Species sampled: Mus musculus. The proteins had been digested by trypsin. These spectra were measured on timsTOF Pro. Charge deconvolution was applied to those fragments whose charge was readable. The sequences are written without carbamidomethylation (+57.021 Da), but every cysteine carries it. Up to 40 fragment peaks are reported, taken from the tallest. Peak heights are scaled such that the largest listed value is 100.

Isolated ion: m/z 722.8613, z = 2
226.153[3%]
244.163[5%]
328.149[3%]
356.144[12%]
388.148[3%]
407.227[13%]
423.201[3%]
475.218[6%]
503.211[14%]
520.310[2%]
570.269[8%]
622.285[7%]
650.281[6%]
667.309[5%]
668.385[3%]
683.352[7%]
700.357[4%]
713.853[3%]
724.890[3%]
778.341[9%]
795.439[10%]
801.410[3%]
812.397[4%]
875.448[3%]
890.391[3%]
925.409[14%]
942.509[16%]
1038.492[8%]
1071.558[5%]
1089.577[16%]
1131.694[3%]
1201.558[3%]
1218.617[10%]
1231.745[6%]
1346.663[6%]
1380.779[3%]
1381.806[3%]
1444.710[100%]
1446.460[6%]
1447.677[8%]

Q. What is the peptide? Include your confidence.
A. PEEFFQFLYPK [very strong]

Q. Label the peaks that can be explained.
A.
  1444.710 p
  1089.577 y(8)
  942.509 y(7)
  503.211 b(4)
  925.409 b(7)
  407.227 y(3)
  356.144 b(3)
  1218.617 y(9)
  795.439 y(6)
  778.341 b(6)
  1038.492 b(8)
  570.269 internal FFQF
  622.285 a(5)
  475.218 a(4)
  650.281 b(5)
  244.163 y(2)
  713.853 p-H2O++
  1201.558 b(9)
  226.153 y(2)-H2O
  423.201 internal FFQ
  328.149 a(3)
  520.310 y(4)

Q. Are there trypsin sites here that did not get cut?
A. None present.

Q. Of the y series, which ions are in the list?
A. y2, y3, y4, y6, y7, y8 and y9.

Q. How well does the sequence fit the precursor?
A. Compared with the calculated m/z (722.8610), the error amounts to +0.4 ppm.

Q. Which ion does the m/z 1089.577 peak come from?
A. m/z 1089.577 is due to y(8), that is, the last 8 residues (FFQFLYPK), charge 1+.